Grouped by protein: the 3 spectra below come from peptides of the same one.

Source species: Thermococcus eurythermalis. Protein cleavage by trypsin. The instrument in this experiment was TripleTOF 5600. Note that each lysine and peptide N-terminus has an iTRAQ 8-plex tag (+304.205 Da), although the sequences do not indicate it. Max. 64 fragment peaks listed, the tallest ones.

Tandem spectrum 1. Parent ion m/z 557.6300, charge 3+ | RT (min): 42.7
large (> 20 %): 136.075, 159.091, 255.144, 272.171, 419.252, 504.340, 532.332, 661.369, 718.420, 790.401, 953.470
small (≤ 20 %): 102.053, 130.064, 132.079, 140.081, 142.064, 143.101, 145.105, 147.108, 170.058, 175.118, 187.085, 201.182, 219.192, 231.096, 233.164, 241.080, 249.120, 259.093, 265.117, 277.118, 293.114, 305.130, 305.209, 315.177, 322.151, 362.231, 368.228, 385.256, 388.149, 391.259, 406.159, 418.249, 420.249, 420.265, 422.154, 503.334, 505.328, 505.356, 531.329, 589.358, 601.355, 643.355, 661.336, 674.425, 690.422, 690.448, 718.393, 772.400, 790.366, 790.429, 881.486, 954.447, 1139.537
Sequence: GGLWYEEFLPR
Est. probability: 0.99
Fragment ions:
- 175.12: y1
- 272.17: y2
- 385.26: y3
- 661.37: y5
- 790.40: y6
- 953.47: y7
- 1139.54: y8
- 362.23: b1
- 419.25: b2
- 532.33: b3
- 718.42: b4
- 881.49: b5
- 255.14: y2-17
- 368.23: y3-17
- 643.36: y5-18
- 772.40: y6-18
- 391.26: a2
- 504.34: a3
- 690.42: a4
- 231.10: int(EE-28)
- 241.08: int(EE-18)
- 249.12: int(EF-28)
- 259.09: int(EE)
- 265.12: int(YE-28)
- 277.12: int(EF)
- 293.11: int(YE)
- 388.15: int(EEF-18)
- 406.16: int(EEF)
- 422.15: int(YEE)
- 102.05: immonium E
- 136.08: immonium Y
- 159.09: immonium W
- 305.21: whole tag

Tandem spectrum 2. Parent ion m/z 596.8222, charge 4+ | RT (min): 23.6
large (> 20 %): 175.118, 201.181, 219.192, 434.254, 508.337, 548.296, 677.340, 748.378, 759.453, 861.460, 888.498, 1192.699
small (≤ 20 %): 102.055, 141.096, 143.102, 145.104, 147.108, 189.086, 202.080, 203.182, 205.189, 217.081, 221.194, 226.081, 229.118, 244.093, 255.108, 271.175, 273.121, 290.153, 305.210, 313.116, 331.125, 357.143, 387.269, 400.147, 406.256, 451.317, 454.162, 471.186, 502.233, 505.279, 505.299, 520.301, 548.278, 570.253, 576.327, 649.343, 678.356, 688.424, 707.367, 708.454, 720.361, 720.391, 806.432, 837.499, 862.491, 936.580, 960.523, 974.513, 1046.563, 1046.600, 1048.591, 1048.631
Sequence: ENEAIVSENSAVELSGK
Est. probability: 0.99
Fragment ions:
- 451.32: y1
- 508.34: y2
- 708.45: y4
- 837.50: y5
- 434.25: b1
- 548.30: b2
- 677.34: b3
- 748.38: b4
- 861.46: b5
- 960.52: b6
- 406.26: a1
- 520.30: a2
- 649.34: a3
- 189.09: int(SE-28)
- 202.08: int(NS)
- 217.08: int(SE)
- 226.08: int(NE-18)
- 229.12: int(VE)
- 244.09: int(NE)
- 255.11: int(NSA-18)
- 273.12: int(NSA)
- 313.12: int(SEN-18)
- 331.13: int(SEN)
- 102.06: immonium E
- 305.21: whole tag
Further peaks fit a co-eluting peptide: EAAMVVLR, 2+, precursor 596.85. Ions: y1 175.12, y3 387.27, b3 576.33, b4 707.37, y7 759.45, b5 806.43

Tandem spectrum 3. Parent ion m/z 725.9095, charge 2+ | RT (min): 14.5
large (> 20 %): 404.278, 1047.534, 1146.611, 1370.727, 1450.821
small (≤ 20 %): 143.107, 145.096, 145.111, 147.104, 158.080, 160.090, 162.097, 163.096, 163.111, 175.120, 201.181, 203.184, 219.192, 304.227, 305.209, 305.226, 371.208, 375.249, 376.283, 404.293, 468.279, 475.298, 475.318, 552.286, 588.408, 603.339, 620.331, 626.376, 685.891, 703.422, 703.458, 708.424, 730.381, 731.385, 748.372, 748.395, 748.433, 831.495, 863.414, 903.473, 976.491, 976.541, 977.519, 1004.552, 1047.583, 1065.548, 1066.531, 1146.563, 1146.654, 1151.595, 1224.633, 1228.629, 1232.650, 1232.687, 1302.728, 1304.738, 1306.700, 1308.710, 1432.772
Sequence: VAIDQSTGTVR
Est. probability: 0.99
Fragment ions:
- 175.12: y1
- 620.33: y6
- 748.40: y7
- 863.41: y8
- 976.49: y9
- 1047.53: y10
- 404.28: b1
- 475.32: b2
- 588.41: b3
- 703.42: b4
- 831.50: b5
- 730.38: y7-18
- 376.28: a1
- 305.21: whole tag

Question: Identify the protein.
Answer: CRISPR-associated protein Cmr4 (TEU_10785, A0A097QWC1).

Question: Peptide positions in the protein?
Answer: ENEAIVSENSAVELSGK (135-151), VAIDQSTGTVR (209-219), GGLWYEEFLPR (221-231).

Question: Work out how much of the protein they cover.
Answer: The sequence coverage is 39 of 291 residues, equal to 13%.